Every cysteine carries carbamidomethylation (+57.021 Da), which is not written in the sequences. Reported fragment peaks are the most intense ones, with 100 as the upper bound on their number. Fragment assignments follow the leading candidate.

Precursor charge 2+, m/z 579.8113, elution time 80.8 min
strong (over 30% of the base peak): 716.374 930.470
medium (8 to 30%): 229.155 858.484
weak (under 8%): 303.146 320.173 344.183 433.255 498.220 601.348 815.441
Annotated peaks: y2 229.155; y3 344.183; b2 320.173; b3 433.255; b5 601.348; b6 716.374; b7 815.441; b8 930.470; b2-NH3 303.146; internal PADVD 498.220
Call: YRIPADVDPL (prob. 0.99)
Modified residues: none | Formula: C53H83N13O16 | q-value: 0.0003 | Organism: Homo sapiens | Measured neutral mass: 1157.608 Da | Peptide ends: one end was not made by the enzyme | Residues the ladder does not order: Y1-R2, P4-A5, P9-L10

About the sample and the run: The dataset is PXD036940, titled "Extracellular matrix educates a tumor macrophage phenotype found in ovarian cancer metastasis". Species sampled: Homo sapiens. Experimental condition: clinical group: ovarian cancer metastasis; extract: ECM enrichment, urea solubilization, trypsin digest. Proteins were proteolysed with trypsin. MS instrument: Q Exactive.